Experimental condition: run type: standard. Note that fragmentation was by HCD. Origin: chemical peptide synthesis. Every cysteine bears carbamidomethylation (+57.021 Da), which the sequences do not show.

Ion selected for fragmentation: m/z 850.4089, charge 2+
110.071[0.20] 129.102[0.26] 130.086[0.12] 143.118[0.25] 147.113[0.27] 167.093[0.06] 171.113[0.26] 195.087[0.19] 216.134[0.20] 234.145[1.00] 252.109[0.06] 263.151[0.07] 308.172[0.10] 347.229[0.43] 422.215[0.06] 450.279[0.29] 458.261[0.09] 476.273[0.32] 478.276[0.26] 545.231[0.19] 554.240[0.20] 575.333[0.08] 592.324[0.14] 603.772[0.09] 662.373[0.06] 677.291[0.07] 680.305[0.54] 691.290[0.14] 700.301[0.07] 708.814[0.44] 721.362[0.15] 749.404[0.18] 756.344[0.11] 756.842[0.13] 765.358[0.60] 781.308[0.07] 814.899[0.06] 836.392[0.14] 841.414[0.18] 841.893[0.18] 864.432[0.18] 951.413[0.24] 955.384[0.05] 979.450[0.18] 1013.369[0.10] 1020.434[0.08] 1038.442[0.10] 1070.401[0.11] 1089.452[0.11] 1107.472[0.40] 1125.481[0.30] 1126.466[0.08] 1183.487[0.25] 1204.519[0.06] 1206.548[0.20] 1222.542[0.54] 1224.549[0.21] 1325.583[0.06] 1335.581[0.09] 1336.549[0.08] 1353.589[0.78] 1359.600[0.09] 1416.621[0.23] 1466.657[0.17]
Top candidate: AVLGHNEDDSSVEISK
Confidence: 99%
Theoretical neutral mass: 1698.8061 Da
Observed mass: 1698.803 Da
Order not shown by the fragments: none
Ion assignments: 110.071 (imm(H)) | 129.102 (y1-H2O) | 130.086 (y1-NH3) | 143.118 (a2) | 147.113 (y1) | 167.093 (int. GH-CO) | 171.113 (b2) | 195.087 (int. GH) | 216.134 (y2-H2O) | 234.145 (y2) | 252.109 (int. HN) | 308.172 (int. LGH) | 347.229 (y3) | 422.215 (int. LGHN) | 450.279 (a5) | 458.261 (y4-H2O) | 476.273 (y4) | 478.276 (b5) | 554.240 (b11-H2O 2+) | 592.324 (b6) | 603.772 (b12-H2O 2+) | 662.373 (y6) | 680.305 (y12 2+) | 700.301 (y13-NH3 2+) | 708.814 (y13 2+) | 721.362 (b7) | 749.404 (y7) | 756.842 (y14-NH3 2+) | 765.358 (y14 2+) | 814.899 (y15 2+) | 836.392 (b8) | 841.893 (precursor-NH3 2+) | 864.432 (y8) | 951.413 (b9) | 979.450 (y9) | 1020.434 (b10-H2O) | 1038.442 (b10) | 1107.472 (b11-H2O) | 1125.481 (b11) | 1206.548 (b12-H2O) | 1222.542 (y11) | 1224.549 (b12) | 1335.581 (b13-H2O) | 1353.589 (b13) | 1359.600 (y12) | 1416.621 (y13)